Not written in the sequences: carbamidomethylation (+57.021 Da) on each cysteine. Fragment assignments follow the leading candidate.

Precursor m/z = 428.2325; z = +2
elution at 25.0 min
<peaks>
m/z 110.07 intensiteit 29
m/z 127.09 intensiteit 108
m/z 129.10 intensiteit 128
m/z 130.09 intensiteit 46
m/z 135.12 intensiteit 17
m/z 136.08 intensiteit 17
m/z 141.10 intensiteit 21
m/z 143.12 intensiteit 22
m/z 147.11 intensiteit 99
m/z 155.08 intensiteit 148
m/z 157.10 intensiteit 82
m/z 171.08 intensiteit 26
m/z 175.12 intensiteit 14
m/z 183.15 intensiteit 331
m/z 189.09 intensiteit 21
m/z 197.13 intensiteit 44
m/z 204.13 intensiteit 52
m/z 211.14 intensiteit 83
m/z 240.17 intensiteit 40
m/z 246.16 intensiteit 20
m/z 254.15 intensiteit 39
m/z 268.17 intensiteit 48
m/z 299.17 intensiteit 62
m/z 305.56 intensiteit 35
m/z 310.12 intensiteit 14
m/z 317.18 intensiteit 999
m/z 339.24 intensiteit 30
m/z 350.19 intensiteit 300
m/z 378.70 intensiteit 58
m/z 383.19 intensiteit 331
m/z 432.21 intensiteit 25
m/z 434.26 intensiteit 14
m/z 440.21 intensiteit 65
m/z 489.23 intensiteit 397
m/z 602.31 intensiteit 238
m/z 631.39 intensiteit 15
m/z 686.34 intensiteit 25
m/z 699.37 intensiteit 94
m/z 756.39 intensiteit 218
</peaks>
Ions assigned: [(127.09, "int GP-CO"), (129.10, "a(2)"), (130.09, "y(1)-NH3"), (147.11, "y(1)"), (155.08, "int GP"), (157.10, "b(2)"), (171.08, "int P[Oxidation]G"), (183.15, "int PI-CO"), (204.13, "y(2)"), (211.14, "int PI"), (254.15, "b(3)"), (268.17, "int GPI"), (299.17, "y(3)-H2O"), (317.18, "y(3)"), (350.19, "y(7)(2+)"), (378.70, "y(8)(2+)"), (383.19, "int PIGD"), (432.21, "y(4)"), (489.23, "y(5)"), (602.31, "y(6)"), (699.37, "y(7)"), (756.39, "y(8)")]
What it could be:
1) VGPIGDP[Oxidation]GK (good, 90%)
PTMs: oxidation on P7
Formula: C37H62N10O13
Bonds covered: 8 of 8
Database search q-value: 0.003
Protein match: Collagen alpha-1(IX) chain (Col9a1, Q05722)
Residues: 378-386
Taxon: Mus musculus
Precursor neutral mass: 854.450 Da
Residues the ladder does not order: none

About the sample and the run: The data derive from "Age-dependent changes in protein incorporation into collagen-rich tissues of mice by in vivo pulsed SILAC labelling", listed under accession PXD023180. The sample analysed here came from Mus musculus. Experimental condition: treatment: pulsed SILAC heavy lysine diet. Protein cleavage by trypsin. The experiment used HCD for fragmentation.